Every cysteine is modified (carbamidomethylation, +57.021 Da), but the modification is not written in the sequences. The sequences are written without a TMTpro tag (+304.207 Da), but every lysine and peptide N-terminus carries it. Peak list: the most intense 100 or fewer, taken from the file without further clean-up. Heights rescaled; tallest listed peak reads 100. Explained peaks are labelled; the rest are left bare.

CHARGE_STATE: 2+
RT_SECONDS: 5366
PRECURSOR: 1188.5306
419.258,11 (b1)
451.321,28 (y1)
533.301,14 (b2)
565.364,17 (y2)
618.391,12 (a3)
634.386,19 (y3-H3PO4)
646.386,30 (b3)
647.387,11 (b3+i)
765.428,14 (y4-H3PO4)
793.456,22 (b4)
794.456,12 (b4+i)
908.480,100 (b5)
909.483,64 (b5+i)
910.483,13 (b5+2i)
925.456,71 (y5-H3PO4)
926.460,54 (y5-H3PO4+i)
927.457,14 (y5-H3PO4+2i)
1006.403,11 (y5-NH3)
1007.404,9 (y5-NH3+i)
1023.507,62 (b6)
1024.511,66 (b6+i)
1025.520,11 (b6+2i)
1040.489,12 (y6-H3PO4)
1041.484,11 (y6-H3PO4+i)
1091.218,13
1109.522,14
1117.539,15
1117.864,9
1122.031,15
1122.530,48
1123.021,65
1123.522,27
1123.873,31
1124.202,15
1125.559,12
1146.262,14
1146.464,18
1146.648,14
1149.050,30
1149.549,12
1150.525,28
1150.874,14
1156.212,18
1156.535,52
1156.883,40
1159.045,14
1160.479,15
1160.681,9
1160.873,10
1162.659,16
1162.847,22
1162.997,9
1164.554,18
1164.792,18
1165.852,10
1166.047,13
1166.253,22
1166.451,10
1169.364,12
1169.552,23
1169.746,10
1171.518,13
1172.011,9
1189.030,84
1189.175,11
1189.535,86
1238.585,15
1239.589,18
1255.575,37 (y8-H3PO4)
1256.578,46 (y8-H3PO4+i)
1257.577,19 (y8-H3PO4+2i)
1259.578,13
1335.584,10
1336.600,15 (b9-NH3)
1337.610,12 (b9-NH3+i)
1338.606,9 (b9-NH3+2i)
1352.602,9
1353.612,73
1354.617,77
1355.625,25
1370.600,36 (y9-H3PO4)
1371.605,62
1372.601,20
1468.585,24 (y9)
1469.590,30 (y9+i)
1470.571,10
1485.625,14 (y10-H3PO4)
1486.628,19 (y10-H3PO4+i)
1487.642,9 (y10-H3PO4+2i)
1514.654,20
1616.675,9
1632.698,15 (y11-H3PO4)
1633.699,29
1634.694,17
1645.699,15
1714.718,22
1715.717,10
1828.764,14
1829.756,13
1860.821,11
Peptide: NNIFDDTNDCMS[Phospho]NK
ID confidence: very high, 99%
Other candidates: none
Mods: phosphorylation on S12
Mass error: +2.0 ppm
Intensity explained: 41%
Bond coverage: 8 of 13
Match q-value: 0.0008
Protein: Double-strand break repair protein MRE11 (PF3D7_0107800, A0A143ZUM0)
Protein positions: 490-503
Taxon: Plasmodium falciparum
Observed mass: 2375.047 Da
Stretches of unproven order: T7-S12

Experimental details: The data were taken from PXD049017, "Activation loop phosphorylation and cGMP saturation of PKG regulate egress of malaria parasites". Species sampled: Plasmodium falciparum 3D7. Sample details: strain: 3D7; material: schizonts; treatment: compound 2 for 2 h then washout for 15 min; extract: phosphopeptides (SMOAC TiO2 and Fe-NTA), high pH reversed-phase fraction; tmt mix: PKG-GFP control, pkg T695A and pkg T695E lines (rapamycin treated), 3 biological x 2 technical replicates; fraction: 4. The peptides come from proteins digested with trypsin. Mass spectrometer Orbitrap Eclipse, fragmentation CID.